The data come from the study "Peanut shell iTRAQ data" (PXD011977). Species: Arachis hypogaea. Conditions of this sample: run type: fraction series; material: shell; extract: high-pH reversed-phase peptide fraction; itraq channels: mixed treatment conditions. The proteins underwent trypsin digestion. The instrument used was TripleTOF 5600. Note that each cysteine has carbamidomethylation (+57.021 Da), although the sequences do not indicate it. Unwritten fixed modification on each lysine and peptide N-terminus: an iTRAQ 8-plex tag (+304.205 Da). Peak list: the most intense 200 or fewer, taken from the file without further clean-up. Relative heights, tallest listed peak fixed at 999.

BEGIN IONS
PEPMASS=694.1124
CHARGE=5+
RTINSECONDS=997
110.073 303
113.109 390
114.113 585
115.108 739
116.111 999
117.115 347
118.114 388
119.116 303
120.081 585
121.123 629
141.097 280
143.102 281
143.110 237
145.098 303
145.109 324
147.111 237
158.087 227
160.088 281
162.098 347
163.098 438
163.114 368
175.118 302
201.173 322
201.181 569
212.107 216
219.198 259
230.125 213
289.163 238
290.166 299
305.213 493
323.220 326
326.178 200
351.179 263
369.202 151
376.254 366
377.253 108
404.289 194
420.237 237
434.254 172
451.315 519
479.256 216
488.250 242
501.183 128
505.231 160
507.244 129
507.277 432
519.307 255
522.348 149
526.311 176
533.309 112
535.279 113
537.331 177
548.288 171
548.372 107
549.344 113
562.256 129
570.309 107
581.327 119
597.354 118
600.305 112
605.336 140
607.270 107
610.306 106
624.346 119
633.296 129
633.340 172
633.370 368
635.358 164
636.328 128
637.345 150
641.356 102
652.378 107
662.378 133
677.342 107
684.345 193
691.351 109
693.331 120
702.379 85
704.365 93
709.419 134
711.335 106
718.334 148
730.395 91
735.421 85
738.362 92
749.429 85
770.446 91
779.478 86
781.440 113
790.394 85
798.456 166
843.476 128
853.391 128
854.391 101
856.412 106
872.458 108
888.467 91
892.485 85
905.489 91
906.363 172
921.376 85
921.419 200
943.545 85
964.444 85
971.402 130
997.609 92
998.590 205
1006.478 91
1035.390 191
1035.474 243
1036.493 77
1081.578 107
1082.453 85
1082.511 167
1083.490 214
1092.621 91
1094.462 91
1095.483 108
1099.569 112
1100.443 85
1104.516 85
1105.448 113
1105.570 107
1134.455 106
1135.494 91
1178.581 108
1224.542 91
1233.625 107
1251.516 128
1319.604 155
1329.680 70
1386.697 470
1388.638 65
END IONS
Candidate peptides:
  DSPSDDNSFPAAGGPANQVAFEGDDGRPSER (60%)
Observed mass: 3465.526 Da
Peaks accounted for: 113.109 (tag reporter), 114.113 (tag reporter), 115.108 (tag reporter), 116.111 (tag reporter), 117.115 (tag reporter), 118.114 (tag reporter), 119.116 (tag reporter), 175.118 (y1), 305.213 (whole tag), 420.237 (b1), 488.250 (y4), 507.277 (b2), 684.345 (y6-NH3), 691.351 (b4), 921.419 (b6), 971.402 (y9-NH3), 1006.478 (y20-H2O++), 1035.474 (b7), 1105.448 (b8-NH3), 1388.638 (y27++)